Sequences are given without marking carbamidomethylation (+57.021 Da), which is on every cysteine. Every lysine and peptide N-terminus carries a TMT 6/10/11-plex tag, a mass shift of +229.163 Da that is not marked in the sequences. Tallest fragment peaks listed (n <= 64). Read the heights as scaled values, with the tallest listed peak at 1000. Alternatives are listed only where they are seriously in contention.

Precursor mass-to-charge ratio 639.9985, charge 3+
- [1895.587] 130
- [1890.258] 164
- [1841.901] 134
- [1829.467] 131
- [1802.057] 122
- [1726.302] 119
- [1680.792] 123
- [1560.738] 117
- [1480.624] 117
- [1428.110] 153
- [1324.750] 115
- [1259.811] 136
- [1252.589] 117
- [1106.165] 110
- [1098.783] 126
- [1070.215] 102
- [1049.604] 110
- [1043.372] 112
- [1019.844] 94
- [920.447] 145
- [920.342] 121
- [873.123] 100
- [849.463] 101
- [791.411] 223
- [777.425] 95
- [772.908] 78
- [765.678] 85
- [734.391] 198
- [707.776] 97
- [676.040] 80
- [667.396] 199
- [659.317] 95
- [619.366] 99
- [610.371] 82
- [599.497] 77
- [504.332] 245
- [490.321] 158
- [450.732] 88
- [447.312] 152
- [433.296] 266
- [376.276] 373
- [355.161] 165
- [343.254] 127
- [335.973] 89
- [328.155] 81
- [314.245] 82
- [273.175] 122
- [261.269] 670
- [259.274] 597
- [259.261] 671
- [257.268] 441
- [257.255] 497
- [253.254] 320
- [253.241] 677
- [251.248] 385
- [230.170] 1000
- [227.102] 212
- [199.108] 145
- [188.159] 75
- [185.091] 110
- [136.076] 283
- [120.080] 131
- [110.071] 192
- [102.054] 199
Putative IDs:
#1 IFEN(deam)GETTEYAGK	0.99
Modified residues: deamidation on N4
Explained intensity: 29%
Backbone bonds with an ion: 10 of 12
Measured neutral mass: 1916.974 Da
Stretches of unproven order: T7-E9
Fragment ions: 230.170: tag ion; 376.276: y1; 136.076: immonium Y; 433.296: y2; 504.332: y3; 791.411: b5; 667.396: y4; 102.054: immonium E; 734.391: b4; 490.321: b2; 920.447: b6; 120.080: immonium F; 343.254: b1; 619.366: b3

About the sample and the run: Sample: Mytilus galloprovincialis. Conditions of this sample: material: oocytes; multiplexed conditions: seawater control, DMSO 1.5 M, ethylene glycol 1.5 M, each cryoprotectant with flash freezing or monitored slow freezing; fraction: 3. Enzyme used for proteolysis: trypsin. Measurements were performed with LTQ Orbitrap Elite as the instrument.